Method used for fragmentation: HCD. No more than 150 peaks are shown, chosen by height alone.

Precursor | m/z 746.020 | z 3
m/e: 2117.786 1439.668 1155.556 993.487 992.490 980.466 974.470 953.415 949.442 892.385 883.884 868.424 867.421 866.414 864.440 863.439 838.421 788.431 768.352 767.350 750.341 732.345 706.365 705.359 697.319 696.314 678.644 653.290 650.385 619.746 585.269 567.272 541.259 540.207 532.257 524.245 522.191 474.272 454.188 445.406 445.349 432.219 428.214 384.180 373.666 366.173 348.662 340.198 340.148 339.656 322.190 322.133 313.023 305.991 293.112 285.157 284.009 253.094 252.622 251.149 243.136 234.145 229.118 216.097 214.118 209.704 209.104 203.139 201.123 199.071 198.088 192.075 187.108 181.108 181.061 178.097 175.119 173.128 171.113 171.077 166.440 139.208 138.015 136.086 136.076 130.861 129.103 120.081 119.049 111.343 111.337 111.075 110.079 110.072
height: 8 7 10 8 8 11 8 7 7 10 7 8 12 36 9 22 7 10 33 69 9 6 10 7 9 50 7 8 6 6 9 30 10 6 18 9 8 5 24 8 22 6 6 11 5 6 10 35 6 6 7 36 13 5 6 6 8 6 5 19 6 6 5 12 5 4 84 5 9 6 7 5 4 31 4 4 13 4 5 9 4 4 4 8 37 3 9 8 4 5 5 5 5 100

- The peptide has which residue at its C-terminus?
  The residue is leucine or isoleucine (L/I).

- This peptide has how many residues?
  It has 20 residues.

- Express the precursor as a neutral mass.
  2235.038 Da, from (m/z − 1.00728) × 3.

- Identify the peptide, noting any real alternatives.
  {"HAMNLEAVNTYEGTHDIHAL": "99%"}

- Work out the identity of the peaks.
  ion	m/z
Imm-H	110.072
Imm-H M+1	111.075
Imm-Y	136.076
internal AV	171.113
a2	181.108
internal NT-H2O	198.088
internal DI-CO	201.123
y2	203.139
b2	209.104
internal VN	214.118
internal NT	216.097
internal DI	229.118
internal LE	243.136
internal IH	251.149
internal HD	253.094
internal AVN	285.157
internal YE	293.112
b3-H2O	322.133
y3-H2O	322.190
b6-H2O^2+	339.656
b3	340.148
y3	340.198
b6^2+	348.662
b7^2+	384.180
internal NLEA	428.214
y8^2+	432.219
b4	454.188
b10-H2O^2+	532.257
b10^2+	541.259
b5	567.272
b6	696.314
b6 M+1	697.319
y6	705.359
b7	767.350
b7 M+1	768.352
a8	838.421
y8	863.439
y8 M+1	864.440
b8	866.414
b8 M+1	867.421
b8 M+2	868.424
b16-NH3^2+	883.884
b16^2+	892.385
y9-H2O	974.470
b9	980.466
y9	992.490
y9 M+1	993.487
y10	1155.556

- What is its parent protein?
  Glutaryl-CoA dehydrogenase, mitochondrial (GCDH, Q92947), residues 403 to 422.